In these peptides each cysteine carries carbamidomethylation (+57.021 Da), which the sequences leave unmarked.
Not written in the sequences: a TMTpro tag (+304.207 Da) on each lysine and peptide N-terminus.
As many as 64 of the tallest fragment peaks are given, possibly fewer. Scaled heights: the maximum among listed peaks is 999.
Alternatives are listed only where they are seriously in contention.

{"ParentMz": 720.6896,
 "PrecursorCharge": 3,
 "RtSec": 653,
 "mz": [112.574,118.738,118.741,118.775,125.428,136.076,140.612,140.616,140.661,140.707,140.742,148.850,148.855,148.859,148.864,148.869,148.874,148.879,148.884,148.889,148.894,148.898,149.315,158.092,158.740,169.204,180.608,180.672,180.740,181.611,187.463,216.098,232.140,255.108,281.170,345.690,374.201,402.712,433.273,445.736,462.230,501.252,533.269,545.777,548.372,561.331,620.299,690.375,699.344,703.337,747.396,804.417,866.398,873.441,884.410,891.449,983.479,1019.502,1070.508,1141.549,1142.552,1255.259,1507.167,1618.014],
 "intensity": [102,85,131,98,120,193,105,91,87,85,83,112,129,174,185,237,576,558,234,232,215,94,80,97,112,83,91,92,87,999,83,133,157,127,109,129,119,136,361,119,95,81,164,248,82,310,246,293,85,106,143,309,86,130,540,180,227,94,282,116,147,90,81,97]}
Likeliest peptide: QQEGGSQASVYTSATEGR
Certainty: 0.99
PTMs: only the fixed ones; Chemical formula: C82[13C]7H143N25[15N]2O35; Mass error: +2.5 ppm; Matched intensity: 38%; Protein match: Activating molecule in BECN1-regulated autophagy protein 1 (AMBRA1, Q9C0C7); Precursor neutral mass: 2159.047 Da; Order not shown by the fragments: Y11-T12, T15-E16, G17-R18
What each peak is: 232.140 -> y2; 462.230 -> y4; 533.269 -> y5; 620.299 -> y6; 884.410 -> y8; 983.479 -> y9; 1070.508 -> y10; 1141.549 -> y11; 433.273 -> b1; 561.331 -> b2; 690.375 -> b3; 747.396 -> b4; 804.417 -> b5; 891.449 -> b6; 1019.502 -> b7; 158.092 -> y1-NH3; 703.337 -> y7-H2O; 866.398 -> y8-H2O; 873.441 -> b6-H2O; 136.076 -> Imm-Y; 1142.552 -> y11 isotope

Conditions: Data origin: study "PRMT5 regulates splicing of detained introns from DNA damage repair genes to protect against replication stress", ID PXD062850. organism=Homo sapiens. The study asks why Merkel cell carcinoma cells are sensitive to PRMT5 inhibition. Cells were treated with a PRMT5 inhibitor for 4, 8 or 12 days and profiled by multiplexed TMT proteomics, alongside CRISPR screening and transcriptome analysis of detained intron splicing. Conditions of this sample: material: Merkel cell carcinoma cells. The protease here was trypsin. Acquired on Orbitrap Eclipse with HCD.